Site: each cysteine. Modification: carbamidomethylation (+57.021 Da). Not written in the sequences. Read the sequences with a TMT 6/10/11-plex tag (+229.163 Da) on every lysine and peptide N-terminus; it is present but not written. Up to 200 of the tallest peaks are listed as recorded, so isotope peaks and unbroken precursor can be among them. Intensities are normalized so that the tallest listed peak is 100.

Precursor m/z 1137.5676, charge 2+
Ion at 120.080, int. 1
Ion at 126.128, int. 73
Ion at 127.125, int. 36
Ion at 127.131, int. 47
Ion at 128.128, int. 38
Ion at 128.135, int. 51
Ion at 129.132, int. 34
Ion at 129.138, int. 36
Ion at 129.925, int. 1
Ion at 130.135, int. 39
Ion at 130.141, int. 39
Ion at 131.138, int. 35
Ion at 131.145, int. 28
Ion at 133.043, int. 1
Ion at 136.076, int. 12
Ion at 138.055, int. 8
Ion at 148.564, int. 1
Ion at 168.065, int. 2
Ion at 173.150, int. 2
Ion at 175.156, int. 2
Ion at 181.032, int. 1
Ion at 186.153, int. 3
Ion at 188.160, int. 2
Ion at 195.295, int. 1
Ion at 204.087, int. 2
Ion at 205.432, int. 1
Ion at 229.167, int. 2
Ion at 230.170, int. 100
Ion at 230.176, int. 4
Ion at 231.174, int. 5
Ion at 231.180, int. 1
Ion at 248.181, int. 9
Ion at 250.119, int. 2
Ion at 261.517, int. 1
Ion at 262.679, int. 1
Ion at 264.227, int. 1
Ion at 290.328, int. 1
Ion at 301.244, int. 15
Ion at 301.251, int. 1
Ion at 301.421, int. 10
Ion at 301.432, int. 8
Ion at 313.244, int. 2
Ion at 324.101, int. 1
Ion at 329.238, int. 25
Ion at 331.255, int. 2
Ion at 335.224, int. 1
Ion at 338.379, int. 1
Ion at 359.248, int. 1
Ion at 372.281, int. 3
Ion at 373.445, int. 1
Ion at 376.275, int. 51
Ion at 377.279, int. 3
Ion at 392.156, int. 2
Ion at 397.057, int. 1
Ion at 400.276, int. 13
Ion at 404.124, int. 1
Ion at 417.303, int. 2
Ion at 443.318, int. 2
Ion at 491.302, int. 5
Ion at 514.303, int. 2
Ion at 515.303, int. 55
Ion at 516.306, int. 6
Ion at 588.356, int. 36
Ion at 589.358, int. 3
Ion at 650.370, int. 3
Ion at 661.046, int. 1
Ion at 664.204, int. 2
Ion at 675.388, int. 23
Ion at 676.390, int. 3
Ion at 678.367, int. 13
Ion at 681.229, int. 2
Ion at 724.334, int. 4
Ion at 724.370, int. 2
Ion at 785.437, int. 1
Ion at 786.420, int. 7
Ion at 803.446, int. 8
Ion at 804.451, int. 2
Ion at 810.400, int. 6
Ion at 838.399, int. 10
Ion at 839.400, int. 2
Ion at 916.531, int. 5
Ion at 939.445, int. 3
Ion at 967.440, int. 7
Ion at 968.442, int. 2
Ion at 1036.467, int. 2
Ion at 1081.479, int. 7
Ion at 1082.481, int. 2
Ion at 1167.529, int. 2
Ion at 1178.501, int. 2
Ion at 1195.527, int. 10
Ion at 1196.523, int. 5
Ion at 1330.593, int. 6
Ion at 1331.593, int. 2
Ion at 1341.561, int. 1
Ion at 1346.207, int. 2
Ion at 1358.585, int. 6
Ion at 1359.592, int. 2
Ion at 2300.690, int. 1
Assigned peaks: 376.275 (y1), 491.302 (y2), 588.356 (y3), 675.388 (y4), 803.446 (y5), 916.531 (y6), 329.238 (b1), 400.276 (b2), 515.303 (b3), 678.367 (b4), 838.399 (b5), 967.440 (b6), 1081.479 (b7), 1195.527 (b8), 1358.585 (b9), 359.248 (y1-NH3), 785.437 (y5-H2O), 786.420 (y5-NH3), 1178.501 (b8-NH3), 1341.561 (b9-NH3), 301.244 (a1), 372.281 (a2), 650.370 (a4), 810.400 (a5), 939.445 (a6), 1167.529 (a8), 1330.593 (a9), 324.101 (YC internal), 392.156 (NNY internal), 404.124 (CEN internal), 133.043 (C(cam) immonium), 136.076 (Y immonium), 230.170 (whole tag), 126.128 (tag reporter), 127.125 (tag reporter), 127.131 (tag reporter), 128.128 (tag reporter), 128.135 (tag reporter), 129.132 (tag reporter), 129.138 (tag reporter), 130.135 (tag reporter), 130.141 (tag reporter), 131.138 (tag reporter), 131.145 (tag reporter), 231.174 (whole tag isotope), 377.279 (y1 isotope), 516.306 (b3 isotope), 589.358 (y3 isotope), 676.390 (y4 isotope), 804.451 (y5 isotope), 839.400 (b5 isotope), 968.442 (b6 isotope), 1082.481 (b7 isotope), 1196.523 (b8 isotope), 1331.593 (a9 isotope), 1359.592 (b9 isotope)
Putative peptide: VADYCENNYIQSPDK [99%]
Modifications: only the fixed ones
Calculated monoisotopic mass: 2273.1040 Da
Precursor error: +7.3 ppm
Precursor neutral mass: 2273.121 Da

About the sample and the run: The sample is from Mus musculus. Sample details: run type: fraction series; material: hippocampus; time: 12 months of age; extract: RIPA-insoluble fraction (8 M urea, 2% SDS); tmt mix: wild type and N40K transgenic; fraction: 34. The peptides come from proteins digested with trypsin. Setup: Q Exactive HF, HCD.